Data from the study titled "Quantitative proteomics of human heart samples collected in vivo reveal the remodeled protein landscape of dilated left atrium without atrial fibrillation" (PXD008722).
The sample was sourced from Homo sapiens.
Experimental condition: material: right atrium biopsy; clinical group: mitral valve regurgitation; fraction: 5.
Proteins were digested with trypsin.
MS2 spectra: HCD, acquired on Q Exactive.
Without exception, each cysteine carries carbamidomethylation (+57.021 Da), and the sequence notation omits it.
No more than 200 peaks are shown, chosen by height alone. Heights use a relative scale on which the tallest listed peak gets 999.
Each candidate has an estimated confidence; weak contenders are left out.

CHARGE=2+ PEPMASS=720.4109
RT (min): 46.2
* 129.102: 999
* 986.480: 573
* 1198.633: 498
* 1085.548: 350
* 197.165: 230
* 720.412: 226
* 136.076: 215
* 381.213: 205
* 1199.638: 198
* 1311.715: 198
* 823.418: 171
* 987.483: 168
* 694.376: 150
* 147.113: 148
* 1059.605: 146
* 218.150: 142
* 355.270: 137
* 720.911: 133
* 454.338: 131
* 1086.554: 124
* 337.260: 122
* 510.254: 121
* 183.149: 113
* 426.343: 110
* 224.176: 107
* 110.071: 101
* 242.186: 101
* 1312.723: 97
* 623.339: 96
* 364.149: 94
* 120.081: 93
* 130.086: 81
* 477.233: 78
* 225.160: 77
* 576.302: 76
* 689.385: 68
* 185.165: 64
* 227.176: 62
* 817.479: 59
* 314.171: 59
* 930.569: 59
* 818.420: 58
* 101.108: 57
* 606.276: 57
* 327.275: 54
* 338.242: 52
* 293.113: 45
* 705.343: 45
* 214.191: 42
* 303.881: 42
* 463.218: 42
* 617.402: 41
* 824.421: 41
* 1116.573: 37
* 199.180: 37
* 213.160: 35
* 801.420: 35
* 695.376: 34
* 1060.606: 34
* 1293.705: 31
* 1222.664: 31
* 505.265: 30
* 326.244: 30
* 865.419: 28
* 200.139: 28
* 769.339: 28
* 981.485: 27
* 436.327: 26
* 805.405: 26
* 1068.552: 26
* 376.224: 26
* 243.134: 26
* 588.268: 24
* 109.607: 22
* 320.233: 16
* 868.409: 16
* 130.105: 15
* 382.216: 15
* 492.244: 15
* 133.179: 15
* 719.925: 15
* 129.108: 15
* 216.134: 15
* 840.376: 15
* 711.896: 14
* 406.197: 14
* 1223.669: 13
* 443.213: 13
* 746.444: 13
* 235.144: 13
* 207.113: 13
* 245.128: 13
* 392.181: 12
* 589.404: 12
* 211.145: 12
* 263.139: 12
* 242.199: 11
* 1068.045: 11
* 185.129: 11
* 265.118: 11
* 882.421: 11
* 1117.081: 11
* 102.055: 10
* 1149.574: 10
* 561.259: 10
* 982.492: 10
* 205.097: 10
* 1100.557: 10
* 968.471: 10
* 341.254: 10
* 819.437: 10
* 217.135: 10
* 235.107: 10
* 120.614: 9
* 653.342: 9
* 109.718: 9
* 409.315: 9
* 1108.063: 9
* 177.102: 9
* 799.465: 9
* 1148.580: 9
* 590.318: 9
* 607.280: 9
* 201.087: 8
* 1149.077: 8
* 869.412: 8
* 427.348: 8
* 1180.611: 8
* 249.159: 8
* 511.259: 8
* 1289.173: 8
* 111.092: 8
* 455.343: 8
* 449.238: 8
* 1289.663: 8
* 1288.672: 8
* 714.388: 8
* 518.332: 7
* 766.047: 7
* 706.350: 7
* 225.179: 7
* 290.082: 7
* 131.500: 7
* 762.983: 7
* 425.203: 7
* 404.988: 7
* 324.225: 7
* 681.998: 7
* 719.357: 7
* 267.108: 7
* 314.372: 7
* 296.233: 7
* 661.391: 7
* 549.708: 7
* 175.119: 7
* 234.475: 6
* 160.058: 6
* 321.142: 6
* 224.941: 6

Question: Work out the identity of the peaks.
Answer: 101.108: a1, 102.055: immonium E, 129.102: y1-H2O, 130.086: y1-NH3, 130.105: y1-H2O isotope, 136.076: immonium Y, 147.113: y1, 185.129: int. AL, 185.165: int. LV-CO, 199.180: int. LL-CO, 200.139: y2-H2O, 201.087: int. EA, 207.113: int. YA-CO, 213.160: int. LV, 214.191: a2, 218.150: y2, 224.176: b2-H2O, 225.160: b2-NH3, 225.179: b2-H2O isotope, 227.176: int. LL, 235.107: int. YA, 235.144: int. VY-CO, 242.186: b2, 243.134: int. LE, 263.139: int. VY, 265.118: int. YE-CO, 293.113: int. YE, 314.171: int. EAL, 326.244: int. LLV, 327.275: a3, 337.260: b3-H2O, 338.242: b3-NH3, 355.270: b3, 364.149: int. YEA, 376.224: int. LVY, 381.213: y3, 382.216: y3 isotope, 392.181: int. VYE, 406.197: int. LEY, 426.343: a4, 427.348: a4 isotope, 436.327: b4-H2O, 443.213: int. EALE, 454.338: b4, 455.343: b4 isotope, 463.218: int. VYEA, 477.233: int. YEAL, 492.244: y4-H2O, 505.265: int. LVYE, 510.254: y4, 511.259: y4 isotope, 589.404: a5, 617.402: b5, 623.339: y5, 694.376: y6, 695.376: y6 isotope, 711.896: parent-NH3^2+, 720.412: parent^2+, 720.911: parent^2+ isotope, 746.444: b6, 799.465: b7-H2O, 805.405: y7-H2O, 817.479: b7, 823.418: y7, 824.421: y7 isotope, 930.569: b8, 968.471: y8-H2O, 986.480: y8, 987.483: y8 isotope, 1059.605: b9, 1060.606: b9 isotope, 1085.548: y9, 1086.554: y9 isotope, 1198.633: y10, 1199.638: y10 isotope, 1222.664: b10, 1223.669: b10 isotope, 1293.705: b11, 1311.715: y11, 1312.723: y11 isotope

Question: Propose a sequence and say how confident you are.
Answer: KLLVYEALEYAK
Assignment confidence: near certain, 99%
Close rivals: nothing close

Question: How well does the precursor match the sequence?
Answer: The expected m/z is 720.4109, making the error +0.1 ppm.

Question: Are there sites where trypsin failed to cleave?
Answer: Count: 1. Location: after K1.

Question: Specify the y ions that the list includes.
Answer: y1, y2, y3, y4, y5, y6, y7, y8, y9, y10 and y11.